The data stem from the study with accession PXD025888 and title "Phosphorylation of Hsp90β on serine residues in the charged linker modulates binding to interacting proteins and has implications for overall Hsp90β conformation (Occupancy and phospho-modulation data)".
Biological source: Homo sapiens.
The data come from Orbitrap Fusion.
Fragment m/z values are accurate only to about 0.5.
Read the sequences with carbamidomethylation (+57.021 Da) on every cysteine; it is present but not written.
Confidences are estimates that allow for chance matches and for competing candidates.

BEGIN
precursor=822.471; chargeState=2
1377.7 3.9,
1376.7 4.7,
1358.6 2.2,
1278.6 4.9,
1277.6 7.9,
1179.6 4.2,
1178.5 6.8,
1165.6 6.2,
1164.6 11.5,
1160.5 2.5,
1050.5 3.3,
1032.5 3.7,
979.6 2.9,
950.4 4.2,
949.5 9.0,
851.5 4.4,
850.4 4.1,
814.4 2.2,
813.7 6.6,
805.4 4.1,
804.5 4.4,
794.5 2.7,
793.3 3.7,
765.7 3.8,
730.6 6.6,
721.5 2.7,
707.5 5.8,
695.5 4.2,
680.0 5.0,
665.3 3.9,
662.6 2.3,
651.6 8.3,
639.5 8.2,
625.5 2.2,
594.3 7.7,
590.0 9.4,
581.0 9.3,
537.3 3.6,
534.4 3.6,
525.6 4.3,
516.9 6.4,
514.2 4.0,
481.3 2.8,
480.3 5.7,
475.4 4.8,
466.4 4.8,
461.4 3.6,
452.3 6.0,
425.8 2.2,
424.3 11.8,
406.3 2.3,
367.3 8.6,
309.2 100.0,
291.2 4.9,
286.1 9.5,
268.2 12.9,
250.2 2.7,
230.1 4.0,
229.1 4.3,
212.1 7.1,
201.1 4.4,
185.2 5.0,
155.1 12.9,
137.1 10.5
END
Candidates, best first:
#1 IATGHGQQGVTQVVLK[Label:13C(6)15N(2)] (0.99)
Modifications: a heavy SILAC label on K16 | Elemental formula: C65[13C]6H122N20[15N]2O22 | Theoretical neutral mass: 1642.9246 Da | Explained intensity: 51% | Bonds covered: 14 of 15 | Measured neutral mass: 1642.927 Da
Marked peaks: 137.1 is y1-H2O, 155.1 is y1, 185.2 is b2, 250.2 is y2-H2O, 268.2 is y2, 286.1 is b3, 367.3 is y3, 452.3 is a5, 466.4 is y4, 480.3 is b5, 537.3 is b6, 581.0 is b12-H2O++, 590.0 is b12++, 594.3 is y5, 639.5 is b13++, 651.6 is y12++, 665.3 is b7, 695.5 is y6, 793.3 is b8, 794.5 is y7, 850.4 is b9, 851.5 is y8, 949.5 is b10, 950.4 is b10 M+1, 979.6 is y9, 1032.5 is b11-H2O, 1050.5 is b11, 1160.5 is b12-H2O, 1164.6 is y11, 1165.6 is y11 M+1, 1178.5 is b12, 1179.6 is b12 M+1, 1277.6 is b13, 1278.6 is b13 M+1, 1376.7 is b14, 1377.7 is b14 M+1